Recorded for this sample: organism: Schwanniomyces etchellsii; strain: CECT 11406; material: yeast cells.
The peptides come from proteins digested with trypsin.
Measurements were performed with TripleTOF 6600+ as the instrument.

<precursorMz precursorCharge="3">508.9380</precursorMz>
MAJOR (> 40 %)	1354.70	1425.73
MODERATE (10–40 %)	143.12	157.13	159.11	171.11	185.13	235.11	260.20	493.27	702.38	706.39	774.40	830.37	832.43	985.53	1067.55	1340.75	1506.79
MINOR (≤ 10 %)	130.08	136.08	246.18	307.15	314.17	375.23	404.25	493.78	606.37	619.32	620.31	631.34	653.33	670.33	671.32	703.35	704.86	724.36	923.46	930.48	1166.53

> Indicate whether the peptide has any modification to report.
Nope.

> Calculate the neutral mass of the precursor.
The calculation (m/z − 1.00728) × 3 returns 1523.792 Da.

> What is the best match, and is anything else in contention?
VASSLHDLAQQDIK - very strong, 99%

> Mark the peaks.
1354.70,y12
1425.73,y13
143.12,a2
171.11,b2
260.20,y2
702.38,y6
1067.55,y9
185.13,int LA
157.13,int LA-CO
631.34,y5
930.48,y8
704.86,y13-NH3^2
130.08,y1-NH3